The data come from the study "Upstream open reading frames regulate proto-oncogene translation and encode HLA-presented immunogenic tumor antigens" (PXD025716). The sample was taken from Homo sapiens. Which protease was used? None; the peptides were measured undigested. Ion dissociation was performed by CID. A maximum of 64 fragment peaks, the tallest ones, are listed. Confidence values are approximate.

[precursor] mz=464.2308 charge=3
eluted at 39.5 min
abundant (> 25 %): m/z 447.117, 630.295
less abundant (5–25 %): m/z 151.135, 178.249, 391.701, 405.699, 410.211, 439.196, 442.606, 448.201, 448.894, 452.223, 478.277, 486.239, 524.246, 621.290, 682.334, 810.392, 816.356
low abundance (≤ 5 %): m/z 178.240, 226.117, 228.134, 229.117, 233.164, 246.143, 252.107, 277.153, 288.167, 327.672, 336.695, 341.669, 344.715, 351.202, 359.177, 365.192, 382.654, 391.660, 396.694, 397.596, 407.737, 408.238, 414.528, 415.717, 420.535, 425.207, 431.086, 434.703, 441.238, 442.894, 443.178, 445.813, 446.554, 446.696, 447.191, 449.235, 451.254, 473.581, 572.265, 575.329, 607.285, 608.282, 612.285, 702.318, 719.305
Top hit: NHILPPM[Oxidation]DHSTI - confident
Mods: oxidation on M7
Molecular formula: C60H95N17O19S
Calculated monoisotopic mass: 1389.6711 Da
Error: -0.4 ppm
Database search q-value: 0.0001
Protein: Calponin-2 (CNN2, Q99439)
Protein positions: 195-206
Taxon: Homo sapiens
Peak identities:
m/z 252.107: b2
m/z 288.167: b5++
m/z 336.695: b6++
m/z 365.192: b3
m/z 410.211: b7++
m/z 442.894: p-CH4SO+++
m/z 448.201: y8-H2O++
m/z 478.277: b4
m/z 572.265: y5
m/z 575.329: b5
m/z 621.290: b11-H2O++
m/z 630.295: b11++
m/z 719.305: y6
m/z 816.356: y7